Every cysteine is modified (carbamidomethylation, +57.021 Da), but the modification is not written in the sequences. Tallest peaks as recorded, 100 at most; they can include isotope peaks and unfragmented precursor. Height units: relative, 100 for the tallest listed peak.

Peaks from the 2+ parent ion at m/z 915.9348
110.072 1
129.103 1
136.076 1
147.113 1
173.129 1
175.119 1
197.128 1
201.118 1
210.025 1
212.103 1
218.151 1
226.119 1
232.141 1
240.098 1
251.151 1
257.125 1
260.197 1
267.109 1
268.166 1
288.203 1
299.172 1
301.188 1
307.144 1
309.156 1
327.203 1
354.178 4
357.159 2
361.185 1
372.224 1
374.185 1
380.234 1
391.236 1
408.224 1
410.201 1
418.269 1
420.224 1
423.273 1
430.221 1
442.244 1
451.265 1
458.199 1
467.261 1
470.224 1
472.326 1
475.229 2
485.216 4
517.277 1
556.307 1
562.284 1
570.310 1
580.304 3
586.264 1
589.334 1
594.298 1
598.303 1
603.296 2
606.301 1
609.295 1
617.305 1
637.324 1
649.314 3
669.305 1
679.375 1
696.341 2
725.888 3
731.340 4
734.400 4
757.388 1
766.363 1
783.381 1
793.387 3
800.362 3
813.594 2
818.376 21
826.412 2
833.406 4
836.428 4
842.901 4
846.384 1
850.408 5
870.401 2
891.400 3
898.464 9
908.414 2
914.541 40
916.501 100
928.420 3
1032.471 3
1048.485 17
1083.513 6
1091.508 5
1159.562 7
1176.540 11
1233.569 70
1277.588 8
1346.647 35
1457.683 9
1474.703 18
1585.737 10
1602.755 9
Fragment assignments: y11 = 1233.57; y12 = 1346.65; y7 = 818.38; y13 = 1474.70; y9 = 1048.49; y10 = 1176.54; y14-NH3 = 1585.74; y14 = 1602.76; y13-NH3 = 1457.68; b10-NH3 = 1083.51; y15^2 = 850.41; y6 = 731.34; b4 = 485.22; int PQQ = 354.18; y7-H2O = 800.36; y14-NH3^2 = 793.39; y5 = 603.30; b3 = 357.16; y4 = 475.23; int PQQL = 467.26; b7-NH3 = 766.36; b7 = 783.38; a5 = 570.31; b5 = 598.30; int PQ = 226.12; y1 = 175.12; y4-NH3 = 458.20; b6-H2O = 637.32; y2 = 232.14; y5-NH3 = 586.26; y3 = 361.19; int QQ = 257.13; int QLG = 299.17
Interpretation: MPQQLGQMVSQQNEGR, probability 99%
Mods: none; Monoisotopic mass: 1829.8513 Da; Share of listed intensity explained: 51%; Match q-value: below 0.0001; Protein: Hrf1 family protein (BN1205_015730, B9PH33); Position in protein: 115-130; Species: Toxoplasma gondii; Precursor neutral mass: 1829.855 Da; Order not shown by the fragments: M8-V9

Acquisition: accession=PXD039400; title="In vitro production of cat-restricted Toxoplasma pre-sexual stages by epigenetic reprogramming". Species in the dataset: Homo sapiens and Toxoplasma gondii RH. The sample: strain: RH AP2XII-1 mAID / AP2XI-2 mAID; material: infected human foreskin fibroblast cells; genotype: AP2XII-1 and AP2XI-2 conditional double knockdown (auxin-inducible degron); treatment: indole-3-acetic acid (AP2 depletion); time: 48 h; medium: DMEM with 10% fetal bovine serum. For digestion, trypsin was used. Instrument: Q Exactive HF.